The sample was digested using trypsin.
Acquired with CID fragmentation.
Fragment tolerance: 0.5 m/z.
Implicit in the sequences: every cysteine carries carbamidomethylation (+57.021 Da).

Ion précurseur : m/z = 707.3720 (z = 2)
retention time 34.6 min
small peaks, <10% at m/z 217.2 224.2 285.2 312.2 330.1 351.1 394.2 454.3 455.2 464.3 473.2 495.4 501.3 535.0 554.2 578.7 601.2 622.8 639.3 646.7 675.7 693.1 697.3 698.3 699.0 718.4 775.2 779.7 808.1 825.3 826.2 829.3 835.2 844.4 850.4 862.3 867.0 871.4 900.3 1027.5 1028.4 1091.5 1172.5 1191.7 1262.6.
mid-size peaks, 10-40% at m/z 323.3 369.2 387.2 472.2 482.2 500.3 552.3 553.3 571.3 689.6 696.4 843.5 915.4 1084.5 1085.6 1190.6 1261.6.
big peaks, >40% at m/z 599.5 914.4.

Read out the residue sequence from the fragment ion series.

The precursor ion at m/z 707.3720 carries charge 2+, so its neutral mass is 1412.729 Da.

From the C-terminus, the y series, with water plus one proton (19.018) as its origin:
y? 224.2: +205.2 = a stretch of undetermined residues
y? 323.3: +99.1 = V
y? 394.2: +70.9 = A
y? 495.4: +101.2 = T
y? 552.3: +56.9 = G
y? 639.3: +87.0 = S
y? 696.4: +57.1 = G
y? 843.5: +147.1 = maybe F, or M(+15.99)
y? 914.4: +70.9 = A
y? 1027.5: +113.1 = L/I
y? 1084.5: +57.0 = G
Last y -> MH+ (whole peptide): 329.2 = a stretch of undetermined residues

From the N-terminus, the b series, with one proton (1.007) as its origin:
b2 217.2: +216.2 = a mass that would fit D + T, or E + S
b3 330.1: +112.9 = L/I
b4 387.2: +57.1 = G
b5 500.3: +113.1 = L/I
b6 571.3: +71.0 = A
b7 718.4: +147.1 = maybe F, or M(+15.99)
b8 775.2: +56.8 = G
b9 862.3: +87.1 = S
b? 1091.5: +229.2 = a mass that would fit D + N, or K/Q + T
b? 1190.6: +99.1 = V
b? 1261.6: +71.0 = A
MH+ less water exceeds the last b ion by 134.1, corresponding to a stretch of undetermined residues

Reading, N- to C-terminus: {216.2}LGLA{147.1}GSGTAVA{134.1} (unresolved stretches are given as masses). Each L may be isoleucine.

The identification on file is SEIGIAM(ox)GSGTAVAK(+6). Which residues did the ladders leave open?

- SE: calculated 216.075, observed 216.2
- M(ox): calculated 147.035, observed 147.1
- K(+6): calculated 134.115, observed 134.1
Whole peptide: calculated 1412.728 Da, measured 1412.729.

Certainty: 99%
Labelled peaks: b_2+ at 217.2, y_2+ at 224.2, b_3-H2O+ at 312.2, y_3+ at 323.3, b_3+ at 330.1, b_4-H2O+ at 369.2, b_4+ at 387.2, y_4+ at 394.2, a_5+ at 472.2, b_5-H2O+ at 482.2, y_5+ at 495.4, b_5+ at 500.3, b_5+ isotope at 501.3, y_6+ at 552.3, b_6+ at 571.3, y_13++ at 599.5, y_7+ at 639.3, y_8+ at 696.4, y_8+ isotope at 697.3, prec-H2O++ at 698.3, b_7+ at 718.4, b_8+ at 775.2, y_9+ at 843.5, b_9+ at 862.3, y_10+ at 914.4, y_10+ isotope at 915.4, y_11+ at 1027.5, y_11+ isotope at 1028.4, y_12+ at 1084.5, y_12+ isotope at 1085.6, b_12+ at 1091.5, b_13-H2O+ at 1172.5, b_13+ at 1190.6, b_13+ isotope at 1191.7, b_14+ at 1261.6, b_14+ isotope at 1262.6